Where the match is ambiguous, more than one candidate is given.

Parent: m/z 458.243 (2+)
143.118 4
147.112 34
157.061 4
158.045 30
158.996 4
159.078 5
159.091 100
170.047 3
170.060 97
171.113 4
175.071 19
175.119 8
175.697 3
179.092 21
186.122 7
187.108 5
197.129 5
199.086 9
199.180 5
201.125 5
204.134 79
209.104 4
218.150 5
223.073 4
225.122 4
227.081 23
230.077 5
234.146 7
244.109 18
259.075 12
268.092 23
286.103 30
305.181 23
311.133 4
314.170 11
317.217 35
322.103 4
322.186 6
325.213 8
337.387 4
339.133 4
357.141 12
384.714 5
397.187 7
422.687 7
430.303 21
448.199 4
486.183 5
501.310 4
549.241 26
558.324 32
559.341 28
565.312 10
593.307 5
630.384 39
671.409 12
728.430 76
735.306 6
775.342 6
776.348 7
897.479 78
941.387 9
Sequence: (+27.99)-EQAELLGK
Confidence: high, 85%
Other possibilities: another sequence or form (very low, 15%)
Chemical formula: C39H66N10O15; Monoisotopic mass: 914.4709 Da; Intensity explained: 33%; Cleavages seen: 7 of 7; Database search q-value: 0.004; Measured neutral mass: 914.471 Da
Matched peaks: y1 = 147.11; b1 = 158.05; y2-H2O = 186.12; y2-NH3 = 187.11; y2 = 204.13; b2-H2O = 268.09; b2 = 286.10; AEL internal = 314.17; y3 = 317.22; b3-H2O = 339.13; b3 = 357.14; y4 = 430.30; b4 = 486.18; y5 = 559.34; y6 = 630.38

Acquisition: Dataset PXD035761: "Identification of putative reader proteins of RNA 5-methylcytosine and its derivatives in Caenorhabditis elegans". Species: Caenorhabditis elegans. Experimental condition: material: whole worm lysate, RNA bait pulldown; time: gravid adult; medium: NGM plates with E. coli HB101. Peptides were produced with trypsin as the protease. Data acquired on Q Exactive. Processing: isotope clusters collapsed and converted to charge 1; other peaks left as measured.